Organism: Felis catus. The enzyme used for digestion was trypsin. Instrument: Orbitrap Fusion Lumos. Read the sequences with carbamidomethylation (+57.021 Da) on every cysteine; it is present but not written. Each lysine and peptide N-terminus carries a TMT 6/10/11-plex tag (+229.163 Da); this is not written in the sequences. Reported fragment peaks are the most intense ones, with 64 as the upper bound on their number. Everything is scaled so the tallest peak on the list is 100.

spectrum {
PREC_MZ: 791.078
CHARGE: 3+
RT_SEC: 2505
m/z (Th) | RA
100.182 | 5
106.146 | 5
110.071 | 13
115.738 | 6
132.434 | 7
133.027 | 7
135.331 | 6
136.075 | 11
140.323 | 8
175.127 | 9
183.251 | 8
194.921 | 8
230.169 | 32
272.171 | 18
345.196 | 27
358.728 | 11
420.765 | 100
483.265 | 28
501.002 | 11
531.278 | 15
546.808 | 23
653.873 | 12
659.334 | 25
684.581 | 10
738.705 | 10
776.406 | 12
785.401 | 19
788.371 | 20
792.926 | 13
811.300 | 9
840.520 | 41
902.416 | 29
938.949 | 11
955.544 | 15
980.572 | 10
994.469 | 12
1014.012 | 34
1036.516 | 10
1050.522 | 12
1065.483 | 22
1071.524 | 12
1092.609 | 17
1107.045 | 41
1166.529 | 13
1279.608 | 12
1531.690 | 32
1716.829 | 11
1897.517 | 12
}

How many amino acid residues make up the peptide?
Residues: 16.

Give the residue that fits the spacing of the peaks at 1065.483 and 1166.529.
Difference 101.046, in line with threonine (T) (residue mass 101.048).

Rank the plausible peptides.
DWQEGGYTIHDKPNPR, probability 99%

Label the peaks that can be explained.
| m/z | ion |
|---|---|
| 110.071 | immonium H |
| 136.075 | immonium Y |
| 230.169 | intact tag |
| 272.171 | y2+ |
| 345.196 | b1+ |
| 420.765 | y5++ |
| 483.265 | y4+ |
| 531.278 | b2+ |
| 546.808 | y7++ |
| 653.873 | y9++ |
| 659.334 | b3+ |
| 785.401 | p-NH3+++ |
| 788.371 | b4+ |
| 840.520 | y5+ |
| 902.416 | b6+ |
| 955.544 | y6+ |
| 1014.012 | y15++ |
| 1050.522 | b14++ |
| 1065.483 | b7+ |
| 1092.609 | y7+ |
| 1166.529 | b8+ |
| 1279.608 | b9+ |
| 1531.690 | b11+ |

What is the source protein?
long-chain-fatty-acid--CoA ligase (ACSL4, A0ABI7XE63), residues 501 to 516.

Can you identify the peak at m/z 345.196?
m/z 345.196 corresponds to b1+, i.e. the first residue (D), charge 1+.

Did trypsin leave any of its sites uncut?
No.

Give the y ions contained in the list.
y2, y4, y5, y6, y7, y9 and y15.